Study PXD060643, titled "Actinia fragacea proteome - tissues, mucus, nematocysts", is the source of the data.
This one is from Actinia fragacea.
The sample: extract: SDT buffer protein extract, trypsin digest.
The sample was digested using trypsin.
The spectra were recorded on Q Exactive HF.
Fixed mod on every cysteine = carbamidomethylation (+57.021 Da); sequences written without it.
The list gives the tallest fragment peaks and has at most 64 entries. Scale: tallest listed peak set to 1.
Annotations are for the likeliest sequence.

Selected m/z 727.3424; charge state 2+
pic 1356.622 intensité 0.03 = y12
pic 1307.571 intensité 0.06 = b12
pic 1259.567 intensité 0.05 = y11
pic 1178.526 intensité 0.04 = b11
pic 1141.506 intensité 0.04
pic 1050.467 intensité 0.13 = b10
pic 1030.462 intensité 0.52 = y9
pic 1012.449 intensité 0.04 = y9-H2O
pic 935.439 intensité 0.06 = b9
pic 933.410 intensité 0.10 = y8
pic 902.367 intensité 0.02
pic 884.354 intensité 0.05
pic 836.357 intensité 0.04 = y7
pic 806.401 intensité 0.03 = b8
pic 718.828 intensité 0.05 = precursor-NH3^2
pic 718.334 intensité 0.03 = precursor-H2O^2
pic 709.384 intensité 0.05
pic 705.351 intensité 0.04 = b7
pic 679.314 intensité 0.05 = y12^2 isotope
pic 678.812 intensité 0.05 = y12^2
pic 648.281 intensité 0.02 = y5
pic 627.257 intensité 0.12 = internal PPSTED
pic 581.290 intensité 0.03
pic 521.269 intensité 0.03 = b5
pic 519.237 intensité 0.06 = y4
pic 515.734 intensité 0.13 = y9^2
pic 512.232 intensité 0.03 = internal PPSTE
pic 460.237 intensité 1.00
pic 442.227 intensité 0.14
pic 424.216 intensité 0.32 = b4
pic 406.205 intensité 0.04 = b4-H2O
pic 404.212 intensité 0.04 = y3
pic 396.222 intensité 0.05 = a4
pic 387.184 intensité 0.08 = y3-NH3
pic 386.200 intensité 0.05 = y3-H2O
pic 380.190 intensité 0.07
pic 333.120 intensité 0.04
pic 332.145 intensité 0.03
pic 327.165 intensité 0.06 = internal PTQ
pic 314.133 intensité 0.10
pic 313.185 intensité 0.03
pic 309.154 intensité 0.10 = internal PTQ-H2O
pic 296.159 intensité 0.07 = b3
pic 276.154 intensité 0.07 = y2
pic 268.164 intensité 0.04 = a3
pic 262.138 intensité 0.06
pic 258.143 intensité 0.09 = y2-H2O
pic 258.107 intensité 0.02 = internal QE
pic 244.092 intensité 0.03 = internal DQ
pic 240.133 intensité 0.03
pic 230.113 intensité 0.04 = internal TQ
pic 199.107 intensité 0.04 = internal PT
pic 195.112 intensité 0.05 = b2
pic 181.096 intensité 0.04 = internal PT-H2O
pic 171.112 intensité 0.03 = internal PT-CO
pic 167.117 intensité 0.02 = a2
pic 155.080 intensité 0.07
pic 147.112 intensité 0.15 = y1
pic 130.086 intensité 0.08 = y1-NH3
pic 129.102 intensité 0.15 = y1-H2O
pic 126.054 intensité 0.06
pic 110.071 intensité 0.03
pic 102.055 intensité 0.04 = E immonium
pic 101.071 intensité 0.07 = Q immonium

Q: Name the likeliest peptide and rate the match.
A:
* PPTQPPSTEDQEK - 0.99

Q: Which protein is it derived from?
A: Vacuolar protein sorting-associated protein 35 (LOC116306444, A0A6P8IYX6, Actinia tenebrosa), residues 2 to 14.